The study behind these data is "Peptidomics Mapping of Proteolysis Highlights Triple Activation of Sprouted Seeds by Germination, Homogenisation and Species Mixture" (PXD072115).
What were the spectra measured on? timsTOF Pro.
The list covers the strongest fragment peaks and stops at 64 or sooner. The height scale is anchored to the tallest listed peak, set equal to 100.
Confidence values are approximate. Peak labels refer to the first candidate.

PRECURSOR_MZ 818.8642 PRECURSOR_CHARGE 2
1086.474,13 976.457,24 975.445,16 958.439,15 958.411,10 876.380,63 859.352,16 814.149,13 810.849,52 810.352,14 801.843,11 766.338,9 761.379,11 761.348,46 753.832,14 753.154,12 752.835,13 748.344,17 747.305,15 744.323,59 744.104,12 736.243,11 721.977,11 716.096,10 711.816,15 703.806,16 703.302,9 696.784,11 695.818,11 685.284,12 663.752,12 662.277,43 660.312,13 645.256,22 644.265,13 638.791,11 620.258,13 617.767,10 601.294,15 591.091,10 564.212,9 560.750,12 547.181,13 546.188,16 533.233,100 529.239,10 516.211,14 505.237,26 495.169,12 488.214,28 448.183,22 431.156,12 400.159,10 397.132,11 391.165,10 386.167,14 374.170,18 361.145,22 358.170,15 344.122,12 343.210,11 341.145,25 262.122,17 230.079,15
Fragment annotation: 230.079 y2-NH3 | 344.122 y3-NH3 | 358.170 a4 | 361.145 y3 | 374.170 y7 2+ | 386.167 b4 | 400.159 internal-GNNN | 448.183 internal-GNFE | 505.237 a5 | 516.211 b5-NH3 | 533.233 b5 | 617.767 y11-NH3 2+ | 638.791 b12 2+ | 644.265 b6-H2O | 645.256 b6-NH3 | 660.312 y6 | 662.277 b6 | 695.818 b13 2+ | 703.302 y13-NH3 2+ | 711.816 y13 2+ | 744.323 b7-NH3 | 752.835 b14 2+ | 761.348 b7 | 810.352 p-NH3 2+ | 859.352 y8-NH3 | 876.380 y8 | 958.411 y9-NH3 | 975.445 y9 | 1086.474 y10-H2O
Assignment: DVGNFEVESKGNNNN (very strong)
Calculated monoisotopic mass: 1635.7125 Da
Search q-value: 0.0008
Species: Cicer arietinum
Neutral mass: 1635.714 Da